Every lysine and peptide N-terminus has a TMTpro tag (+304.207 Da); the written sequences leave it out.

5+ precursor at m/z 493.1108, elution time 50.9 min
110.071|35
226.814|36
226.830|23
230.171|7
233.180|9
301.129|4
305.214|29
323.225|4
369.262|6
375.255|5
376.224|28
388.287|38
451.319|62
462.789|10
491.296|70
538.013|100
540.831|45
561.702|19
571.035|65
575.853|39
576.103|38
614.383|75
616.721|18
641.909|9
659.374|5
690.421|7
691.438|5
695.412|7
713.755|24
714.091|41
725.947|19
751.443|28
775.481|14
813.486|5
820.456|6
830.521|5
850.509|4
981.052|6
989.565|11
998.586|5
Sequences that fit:
1) KEDVVKVHYK | 99%
Mods: only the fixed ones
Intensity explained: 60%
Bond coverage: 8 of 9
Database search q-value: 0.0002
Identified fragments:
110.071	immonium H
301.129	int. HY
305.214	tag ion
369.262	b1^2+
376.224	y3^2+
451.319	y1
491.296	b3^2+
538.013	b6^3+
540.831	b4^2+
571.035	b7^3+
614.383	y2
616.721	b8^3+
641.909	y5^2+
691.438	y6^2+
751.443	y3
850.509	y4

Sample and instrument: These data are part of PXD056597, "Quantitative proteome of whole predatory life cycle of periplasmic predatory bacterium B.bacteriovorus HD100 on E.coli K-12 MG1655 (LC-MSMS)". Sample organism: Bdellovibrio bacteriovorus HD100. The enzyme used for digestion was trypsin. Instrument for these spectra: Orbitrap Fusion Lumos.